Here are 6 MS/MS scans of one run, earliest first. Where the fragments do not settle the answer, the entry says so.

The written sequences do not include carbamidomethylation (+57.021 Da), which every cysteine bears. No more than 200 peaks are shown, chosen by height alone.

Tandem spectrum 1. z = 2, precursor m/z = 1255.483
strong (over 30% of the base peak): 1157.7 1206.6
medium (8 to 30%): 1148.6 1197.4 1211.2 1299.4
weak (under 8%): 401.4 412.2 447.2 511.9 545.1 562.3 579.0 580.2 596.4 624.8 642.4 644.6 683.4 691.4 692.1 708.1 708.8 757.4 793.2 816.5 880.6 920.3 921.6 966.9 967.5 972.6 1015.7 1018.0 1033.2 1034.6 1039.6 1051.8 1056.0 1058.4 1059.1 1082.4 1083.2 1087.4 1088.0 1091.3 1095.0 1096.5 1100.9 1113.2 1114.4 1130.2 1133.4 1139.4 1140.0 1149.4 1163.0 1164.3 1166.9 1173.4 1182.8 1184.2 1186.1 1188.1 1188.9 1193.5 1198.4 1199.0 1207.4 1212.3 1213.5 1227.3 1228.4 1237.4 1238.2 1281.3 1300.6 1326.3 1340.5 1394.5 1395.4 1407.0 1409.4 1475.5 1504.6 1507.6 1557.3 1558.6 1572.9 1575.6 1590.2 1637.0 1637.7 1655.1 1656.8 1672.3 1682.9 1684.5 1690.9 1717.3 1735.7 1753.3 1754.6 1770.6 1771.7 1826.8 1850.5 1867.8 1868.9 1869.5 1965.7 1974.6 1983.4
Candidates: {"IVKGEDDYYTDGEES(ph)S(ph)DDGKK": "confident"}
Matched peaks: b6 = 642.4, b7 = 757.4, b9 = 1083.2, y10-H3PO4 = 1113.2, b20-H2O^2+ = 1173.4, parent-H3PO4^2+ = 1206.6, y10 = 1211.2, y10 13C = 1212.3, b11 = 1299.4, b11 13C = 1300.6, y12-H2O = 1409.4

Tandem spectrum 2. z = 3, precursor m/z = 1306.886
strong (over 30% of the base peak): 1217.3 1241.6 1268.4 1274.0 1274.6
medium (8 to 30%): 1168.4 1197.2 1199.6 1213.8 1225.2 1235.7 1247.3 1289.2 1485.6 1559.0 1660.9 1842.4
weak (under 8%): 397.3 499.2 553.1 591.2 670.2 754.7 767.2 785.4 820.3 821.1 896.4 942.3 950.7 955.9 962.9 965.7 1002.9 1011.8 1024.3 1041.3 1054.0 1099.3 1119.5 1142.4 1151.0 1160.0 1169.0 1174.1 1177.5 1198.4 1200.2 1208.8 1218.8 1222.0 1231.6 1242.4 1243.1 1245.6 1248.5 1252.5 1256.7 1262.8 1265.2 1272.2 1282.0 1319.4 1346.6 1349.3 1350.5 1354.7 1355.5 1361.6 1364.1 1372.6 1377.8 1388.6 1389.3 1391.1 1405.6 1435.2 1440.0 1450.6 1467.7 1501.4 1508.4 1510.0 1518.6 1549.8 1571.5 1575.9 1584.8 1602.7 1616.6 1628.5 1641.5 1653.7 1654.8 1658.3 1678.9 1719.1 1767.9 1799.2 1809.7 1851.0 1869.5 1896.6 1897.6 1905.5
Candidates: {"GKQADVADQQTTELPAENGETENQS(ph)PAS(ph)EEEKEAK": "fairly confident"}
Matched peaks: b7 = 670.2, y13-H3PO4^2+ = 754.7, y17-H3PO4^2+ = 962.9, y17^2+ = 1011.8, y10-H3PO4 = 1099.3, b11 = 1142.4, y21-H3PO4^2+ = 1168.4, y10 = 1197.2, y10 13C = 1198.4, b23^2+ = 1213.8, y21^2+ = 1217.3, y22-H3PO4^2+ or b12-H2O = 1225.2, parent-H3PO4^3+ = 1274.6, y23-H3PO4^2+ = 1289.2, b13 = 1372.6, b14 = 1485.6, y13-H3PO4 = 1508.4, y27-H3PO4^2+ = 1518.6, y27-NH3^2+ or y27-H2O^2+ = 1559.0, y28-H3PO4^2+ = 1575.9, b30^2+ = 1658.3, y29^2+ = 1660.9, b33-H2O^2+ = 1842.4, b33^2+ = 1851.0, b18 = 1896.6, b18 13C = 1897.6

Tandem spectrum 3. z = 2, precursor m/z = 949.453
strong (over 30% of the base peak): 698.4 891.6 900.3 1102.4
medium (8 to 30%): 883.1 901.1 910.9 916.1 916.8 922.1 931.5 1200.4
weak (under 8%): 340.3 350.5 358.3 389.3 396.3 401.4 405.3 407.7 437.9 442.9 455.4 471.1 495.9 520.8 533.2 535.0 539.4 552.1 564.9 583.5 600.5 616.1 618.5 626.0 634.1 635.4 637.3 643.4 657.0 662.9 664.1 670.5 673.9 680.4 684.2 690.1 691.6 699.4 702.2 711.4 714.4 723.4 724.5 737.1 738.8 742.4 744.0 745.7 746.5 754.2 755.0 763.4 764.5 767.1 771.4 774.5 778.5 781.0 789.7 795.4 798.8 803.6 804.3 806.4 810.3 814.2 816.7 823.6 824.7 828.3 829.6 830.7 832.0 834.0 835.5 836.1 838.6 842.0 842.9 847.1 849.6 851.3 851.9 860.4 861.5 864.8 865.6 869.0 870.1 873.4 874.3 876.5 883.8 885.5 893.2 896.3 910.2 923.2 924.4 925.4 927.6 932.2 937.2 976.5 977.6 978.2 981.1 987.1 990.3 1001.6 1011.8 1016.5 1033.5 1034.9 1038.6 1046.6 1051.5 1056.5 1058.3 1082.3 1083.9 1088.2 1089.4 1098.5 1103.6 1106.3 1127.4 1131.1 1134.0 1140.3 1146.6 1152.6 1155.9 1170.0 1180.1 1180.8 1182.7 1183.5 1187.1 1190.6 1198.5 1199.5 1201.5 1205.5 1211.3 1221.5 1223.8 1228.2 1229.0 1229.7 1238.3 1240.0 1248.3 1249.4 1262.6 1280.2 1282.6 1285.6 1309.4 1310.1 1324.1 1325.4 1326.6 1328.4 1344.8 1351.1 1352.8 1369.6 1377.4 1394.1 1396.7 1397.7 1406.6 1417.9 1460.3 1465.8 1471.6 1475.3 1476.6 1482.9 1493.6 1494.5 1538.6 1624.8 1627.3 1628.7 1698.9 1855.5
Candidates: {"KAASFLKDDGS(ph)PPVLSAD": "confident"}
Matched peaks: b6 = 618.5, y7-H2O = 680.4, y7 = 698.4, y7 13C = 699.4, b15-H3PO4^2+ = 755.0, b17-H3PO4^2+ = 834.0, b8 = 861.5, b17^2+ = 883.1, parent-H3PO4^2+ = 900.3, b9 = 976.5, b9 13C = 977.6, b10 = 1033.5, b11-H3PO4 = 1102.4, b11-H3PO4 13C = 1103.6, b12-H3PO4 = 1199.5, b11 = 1200.4, b11 13C = 1201.5

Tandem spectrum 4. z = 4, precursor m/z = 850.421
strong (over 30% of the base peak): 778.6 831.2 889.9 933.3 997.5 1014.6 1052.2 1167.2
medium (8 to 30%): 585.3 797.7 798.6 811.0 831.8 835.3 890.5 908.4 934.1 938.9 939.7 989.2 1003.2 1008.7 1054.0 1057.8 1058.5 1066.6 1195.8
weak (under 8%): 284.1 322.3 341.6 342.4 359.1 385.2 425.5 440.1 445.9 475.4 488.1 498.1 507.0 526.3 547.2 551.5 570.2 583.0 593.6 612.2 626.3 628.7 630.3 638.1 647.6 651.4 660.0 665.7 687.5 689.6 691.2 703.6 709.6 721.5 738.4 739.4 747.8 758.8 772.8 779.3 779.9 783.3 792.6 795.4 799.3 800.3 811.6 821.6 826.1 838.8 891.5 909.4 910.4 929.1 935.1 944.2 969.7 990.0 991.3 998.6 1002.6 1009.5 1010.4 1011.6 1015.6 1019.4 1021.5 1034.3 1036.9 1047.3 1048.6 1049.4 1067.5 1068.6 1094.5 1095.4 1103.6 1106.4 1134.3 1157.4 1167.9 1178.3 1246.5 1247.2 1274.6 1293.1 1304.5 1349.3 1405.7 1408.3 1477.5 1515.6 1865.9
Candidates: {"VQMPEPLLTGPEIQSPTSTEQSVT(ph)PDRKPR": "tentative", "VQMPEPLLTGPEIQSPTSTEQS(ph)VTPDRKPR": "doubtful"}
The site of the modification is ambiguous.
Matched peaks (top candidate): b3 = 359.1, y7^2+ = 475.4, b5 = 585.3, y20^3+ = 778.6, y14-H3PO4^2+ = 792.6, b7 = 795.4, y21^3+ = 797.7, b15^2+ = 811.0, y22^3+ = 831.2, y15^2+ = 889.9, b8 = 908.4, b8 13C = 909.4, y16^2+ = 933.3, y25^3+ = 938.9, y17^2+ = 997.5, y27^3+ = 1014.6, y18^2+ = 1054.0, b10 = 1066.6, b10 13C = 1067.5, y20^2+ = 1167.2, y21^2+ = 1195.8, b12-H2O = 1274.6, y16 = 1865.9

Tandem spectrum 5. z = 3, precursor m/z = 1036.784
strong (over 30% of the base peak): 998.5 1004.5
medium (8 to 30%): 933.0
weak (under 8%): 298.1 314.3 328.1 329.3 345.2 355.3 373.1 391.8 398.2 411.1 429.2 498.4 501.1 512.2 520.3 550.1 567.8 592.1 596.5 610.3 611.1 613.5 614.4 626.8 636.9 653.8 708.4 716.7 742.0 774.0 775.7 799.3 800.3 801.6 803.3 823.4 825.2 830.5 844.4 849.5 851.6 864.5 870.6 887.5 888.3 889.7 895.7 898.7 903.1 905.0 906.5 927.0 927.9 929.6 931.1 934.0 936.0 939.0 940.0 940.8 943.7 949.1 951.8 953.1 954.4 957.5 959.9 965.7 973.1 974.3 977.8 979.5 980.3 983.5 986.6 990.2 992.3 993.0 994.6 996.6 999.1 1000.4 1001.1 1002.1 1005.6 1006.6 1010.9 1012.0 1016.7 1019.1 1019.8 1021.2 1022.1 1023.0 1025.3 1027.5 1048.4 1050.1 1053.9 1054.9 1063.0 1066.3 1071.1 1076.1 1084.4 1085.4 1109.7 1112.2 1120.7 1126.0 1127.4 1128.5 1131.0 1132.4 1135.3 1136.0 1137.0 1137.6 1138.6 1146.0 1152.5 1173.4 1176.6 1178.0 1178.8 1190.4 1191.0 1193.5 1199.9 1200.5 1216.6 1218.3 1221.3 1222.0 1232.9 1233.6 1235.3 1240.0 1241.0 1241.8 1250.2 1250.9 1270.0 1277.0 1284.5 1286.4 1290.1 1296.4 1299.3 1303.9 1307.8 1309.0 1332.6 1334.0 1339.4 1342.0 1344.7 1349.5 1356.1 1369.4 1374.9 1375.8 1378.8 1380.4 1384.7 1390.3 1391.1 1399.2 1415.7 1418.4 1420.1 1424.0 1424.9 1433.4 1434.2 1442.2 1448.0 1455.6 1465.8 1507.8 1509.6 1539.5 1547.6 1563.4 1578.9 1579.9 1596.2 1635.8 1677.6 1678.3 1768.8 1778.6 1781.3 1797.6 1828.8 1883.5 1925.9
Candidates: {"TLLS(ph)DTETECGCDDSKTDISWLKEPK": "tentative", "TLLSDTET(ph)ECGCDDSKTDISWLKEPK": "doubtful", "TLLSDT(ph)ETECGCDDSKTDISWLKEPK": "doubtful"}
The site of the modification is ambiguous.
Matched peaks (top candidate): y12^2+ = 716.7, y23^3+ = 927.9, y24-H3PO4^3+ = 933.0, y8 = 1000.4, parent-H3PO4^3+ = 1004.5, y19^2+ = 1135.3, y20^2+ = 1199.9, y21-H2O^2+ = 1241.0, y21^2+ = 1250.2, y22^2+ = 1307.8, y23-H3PO4^2+ = 1342.0, b24^2+ = 1433.4

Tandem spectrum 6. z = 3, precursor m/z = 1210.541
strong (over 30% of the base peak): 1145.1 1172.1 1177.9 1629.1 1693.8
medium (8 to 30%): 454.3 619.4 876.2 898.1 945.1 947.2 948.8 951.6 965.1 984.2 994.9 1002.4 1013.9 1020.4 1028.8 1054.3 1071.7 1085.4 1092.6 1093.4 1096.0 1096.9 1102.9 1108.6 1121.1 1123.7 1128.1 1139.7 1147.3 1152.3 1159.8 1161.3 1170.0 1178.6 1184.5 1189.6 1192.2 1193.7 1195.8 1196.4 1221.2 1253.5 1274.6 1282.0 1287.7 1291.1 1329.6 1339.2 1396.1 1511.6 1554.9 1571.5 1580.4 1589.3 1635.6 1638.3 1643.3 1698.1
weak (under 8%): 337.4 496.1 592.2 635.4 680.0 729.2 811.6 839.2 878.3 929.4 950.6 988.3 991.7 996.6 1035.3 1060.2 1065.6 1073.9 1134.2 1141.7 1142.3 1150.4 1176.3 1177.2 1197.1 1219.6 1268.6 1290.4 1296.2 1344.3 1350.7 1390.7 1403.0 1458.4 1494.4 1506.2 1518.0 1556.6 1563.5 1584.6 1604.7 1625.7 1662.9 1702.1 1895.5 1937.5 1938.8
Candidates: {"KPES(ph)PYGHLSDAPDS(ph)PRPVMTSEDSGLFSPIR": "fairly confident"}
Matched peaks: y4-H2O = 454.3, y5 = 619.4, b7 = 839.2, b8-H3PO4 = 878.3, y17^2+ = 945.1, b17-H3PO4^2+ = 948.8, y18^2+ = 1028.8, y29^3+ = 1092.6, b19^2+ = 1096.0, y21-H3PO4^2+ = 1121.1, y21-H2O^2+ or b20^2+ = 1161.3, y21^2+ = 1170.0, parent-H3PO4^3+ = 1177.9, y11-H2O = 1189.6, y25^2+ = 1396.1, y28^2+ = 1554.9, b14-H2O = 1556.6, y29-H3PO4^2+ = 1589.3, y29-H2O^2+ = 1629.1, y15 = 1635.6, y29^2+ = 1638.3, y30-H2O^2+ = 1693.8

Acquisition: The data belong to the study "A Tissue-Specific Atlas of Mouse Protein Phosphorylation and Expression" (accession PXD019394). Organism(s): Mus musculus. Recorded for this sample: run type: fraction series; material: testis; extract: phosphopeptides, SCX-IMAC enrichment; fraction: 10. Protein cleavage by trypsin. Note that the data were acquired on LTQ Orbitrap with CID fragmentation. Fragments were measured at unit resolution, so match them within 0.5 m/z.